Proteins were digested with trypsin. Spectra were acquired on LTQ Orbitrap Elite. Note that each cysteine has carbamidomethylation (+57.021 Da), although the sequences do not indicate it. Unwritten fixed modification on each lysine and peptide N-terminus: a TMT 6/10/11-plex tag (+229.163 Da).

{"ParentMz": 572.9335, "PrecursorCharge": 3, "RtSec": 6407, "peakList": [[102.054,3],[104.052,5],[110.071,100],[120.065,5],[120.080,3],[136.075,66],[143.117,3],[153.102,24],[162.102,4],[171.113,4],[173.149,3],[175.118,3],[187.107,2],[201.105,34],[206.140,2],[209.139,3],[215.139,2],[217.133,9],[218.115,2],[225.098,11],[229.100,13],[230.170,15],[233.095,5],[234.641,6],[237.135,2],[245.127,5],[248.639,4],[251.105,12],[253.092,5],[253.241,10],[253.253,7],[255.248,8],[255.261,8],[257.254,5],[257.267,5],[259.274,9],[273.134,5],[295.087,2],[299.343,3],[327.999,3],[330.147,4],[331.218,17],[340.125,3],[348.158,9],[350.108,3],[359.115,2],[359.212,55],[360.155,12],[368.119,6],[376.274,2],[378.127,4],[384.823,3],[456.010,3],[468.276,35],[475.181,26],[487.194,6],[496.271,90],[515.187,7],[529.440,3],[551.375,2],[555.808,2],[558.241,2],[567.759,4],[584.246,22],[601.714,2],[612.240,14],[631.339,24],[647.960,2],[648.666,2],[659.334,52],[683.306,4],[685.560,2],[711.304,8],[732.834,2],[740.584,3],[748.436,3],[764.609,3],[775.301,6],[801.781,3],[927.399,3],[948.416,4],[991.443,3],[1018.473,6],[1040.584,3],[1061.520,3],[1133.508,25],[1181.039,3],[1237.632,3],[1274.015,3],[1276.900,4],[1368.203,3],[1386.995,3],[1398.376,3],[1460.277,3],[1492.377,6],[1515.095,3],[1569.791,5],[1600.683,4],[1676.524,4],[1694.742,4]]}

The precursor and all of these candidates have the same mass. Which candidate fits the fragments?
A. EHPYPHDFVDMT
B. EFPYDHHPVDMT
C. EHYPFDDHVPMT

Final answer: C, EHYPFDDHVPMT.

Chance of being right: 99%
Matched peaks:
- Imm-H, 110.071
- b2+, 496.271
- Imm-Y, 136.075
- b1+, 359.212
- b3+, 659.334
- a2+, 468.276
- internal-PM-CO, 201.105
- internal-PFDD, 475.181
- b7+, 1133.508
- a3+, 631.339
- a1+, 331.218
- whole tag, 230.170
- internal-PFDDH, 612.240
- internal-PM, 229.100
- internal-PFD, 360.155
- y2+, 251.105
- internal-DH-CO, 225.098
- internal-PF-CO, 217.133
- y3+, 348.158
- internal-PFDDHV, 711.304
- internal-FDDH, 515.187
- b6+, 1018.473
- internal-DDH, 368.119
- Imm-M, 104.052
- internal-PF, 245.127
- internal-DH, 253.092
- y1+, 120.065
- y2-H2O+, 233.095
- internal-FDD, 378.127
- b2++, 248.639
- y3-H2O+, 330.147
- y1-H2O+, 102.054
- Imm-F, 120.080
- internal-HV-CO, 209.139
- internal-HV, 237.135